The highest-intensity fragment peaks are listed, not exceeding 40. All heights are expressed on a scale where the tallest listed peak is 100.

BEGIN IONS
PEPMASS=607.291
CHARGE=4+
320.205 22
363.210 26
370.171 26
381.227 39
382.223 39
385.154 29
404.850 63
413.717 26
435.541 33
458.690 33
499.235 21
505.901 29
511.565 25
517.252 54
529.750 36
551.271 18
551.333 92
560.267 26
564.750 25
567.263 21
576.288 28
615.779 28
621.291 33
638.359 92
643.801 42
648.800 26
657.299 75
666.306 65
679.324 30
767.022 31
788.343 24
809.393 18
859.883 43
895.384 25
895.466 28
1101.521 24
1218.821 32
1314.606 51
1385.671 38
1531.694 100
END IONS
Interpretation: KGGAGHTDGPHSQTAEADASGLPHK
ID confidence: highly likely, 90%
Modifications: none; Formula: C100H156N34O37; Calculated monoisotopic mass: 2425.1371 Da; Taxon: Homo sapiens; Observed mass: 2425.135 Da
Assigned peaks: 1531.69 (b16), 551.33 (y5), 638.36 (y6), 657.30 (b14-H2O²⁺), 666.31 (b14²⁺), 1314.61 (b14-NH3), 381.23 (y3), 895.47 (y9), 615.78 (b13²⁺), 499.24 (b11-H2O²⁺), 809.39 (precursor³⁺)

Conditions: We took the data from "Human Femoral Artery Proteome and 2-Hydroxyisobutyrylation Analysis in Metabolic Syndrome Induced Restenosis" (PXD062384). Sample from Homo sapiens. Digested with trypsin. The mass spectrometer used for acquisition was timsTOF Pro. Multiply charged fragments may be listed at their singly charged m/z, since the data were charge-deconvoluted.